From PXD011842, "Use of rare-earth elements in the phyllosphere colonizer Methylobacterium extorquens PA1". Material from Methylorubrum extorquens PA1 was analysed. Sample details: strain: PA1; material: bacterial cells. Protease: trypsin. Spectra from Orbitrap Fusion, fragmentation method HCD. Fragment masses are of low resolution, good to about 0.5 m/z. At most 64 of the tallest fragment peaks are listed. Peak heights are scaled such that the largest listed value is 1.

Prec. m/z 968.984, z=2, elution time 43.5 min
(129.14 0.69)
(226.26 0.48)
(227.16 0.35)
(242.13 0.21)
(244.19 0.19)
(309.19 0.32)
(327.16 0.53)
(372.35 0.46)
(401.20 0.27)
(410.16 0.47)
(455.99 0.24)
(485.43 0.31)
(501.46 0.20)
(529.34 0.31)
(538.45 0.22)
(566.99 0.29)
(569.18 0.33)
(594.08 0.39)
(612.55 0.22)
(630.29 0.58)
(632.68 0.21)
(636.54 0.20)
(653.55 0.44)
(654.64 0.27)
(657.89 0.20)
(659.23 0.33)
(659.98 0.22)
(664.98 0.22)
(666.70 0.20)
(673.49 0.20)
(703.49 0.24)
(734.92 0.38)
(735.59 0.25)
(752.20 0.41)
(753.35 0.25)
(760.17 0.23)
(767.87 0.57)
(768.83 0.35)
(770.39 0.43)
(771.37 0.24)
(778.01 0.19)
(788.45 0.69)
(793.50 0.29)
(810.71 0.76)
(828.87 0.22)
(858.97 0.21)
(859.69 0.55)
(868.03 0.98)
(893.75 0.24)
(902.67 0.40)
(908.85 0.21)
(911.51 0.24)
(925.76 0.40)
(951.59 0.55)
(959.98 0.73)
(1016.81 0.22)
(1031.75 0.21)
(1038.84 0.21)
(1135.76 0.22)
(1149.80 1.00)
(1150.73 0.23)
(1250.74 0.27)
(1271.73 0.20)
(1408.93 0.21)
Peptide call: SDPTQTGTPGSGPTPALKQP (0.99)
Intensity explained: 42%
Bond coverage: 13 of 19
Measured neutral mass: 1935.953 Da
Residues the ladder does not order: P3-T4, P9-S11, G12-T14, P15-A16
Ions assigned: 226.26: y2-H2O; 244.19: y2; 372.35: y3; 401.20: b4; 485.43: y4; 501.46: a5; 529.34: b5; 538.45: y5-H2O; 612.55: b6-H2O; 630.29: b6; 636.54: y6-NH3; 653.55: y6; 770.39: b8-H2O; 788.45: b8; 868.03: y18++; 908.85: y9; 911.51: b19++; 925.76: y19++; 959.98: parent-H2O++; 1149.80: y12; 1150.73: y12 M+1; 1250.74: y13; 1408.93: y15